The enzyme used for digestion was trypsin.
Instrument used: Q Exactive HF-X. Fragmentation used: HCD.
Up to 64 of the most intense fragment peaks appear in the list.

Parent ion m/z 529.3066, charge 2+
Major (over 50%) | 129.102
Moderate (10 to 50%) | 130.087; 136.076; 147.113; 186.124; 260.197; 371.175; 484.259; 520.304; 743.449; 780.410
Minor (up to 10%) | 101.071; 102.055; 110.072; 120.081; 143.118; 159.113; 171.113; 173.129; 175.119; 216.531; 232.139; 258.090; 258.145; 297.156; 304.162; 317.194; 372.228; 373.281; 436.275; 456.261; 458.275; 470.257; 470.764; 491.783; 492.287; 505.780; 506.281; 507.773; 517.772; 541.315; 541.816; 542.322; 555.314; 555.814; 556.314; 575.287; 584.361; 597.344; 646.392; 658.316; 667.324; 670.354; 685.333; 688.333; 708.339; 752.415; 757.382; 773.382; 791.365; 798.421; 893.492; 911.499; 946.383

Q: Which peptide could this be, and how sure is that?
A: {"EGKPC(cam)IIIK": "99%"}

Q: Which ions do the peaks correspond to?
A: 147.113 -> y1 +K, 260.197 -> y2 +I, 373.281 -> y3 +I, 646.392 -> y5 +C(cam)I, 743.449 -> y6 +P, 372.228 -> y6++, 436.275 -> y7++ +K, 685.333 -> b6, 798.421 -> b7 +I, 911.499 -> b8 +I, 129.102 -> y1-H2O, 130.087 -> y1-NH3, 297.156 -> b3-H2O, 667.324 -> b6-H2O, 780.410 -> b7-H2O, 893.492 -> b8-H2O, 102.055 -> a1, 520.304 -> precursor-H2O++, 371.175 -> int PC(cam)I, 484.259 -> int PC(cam)II, 597.344 -> int PC(cam)III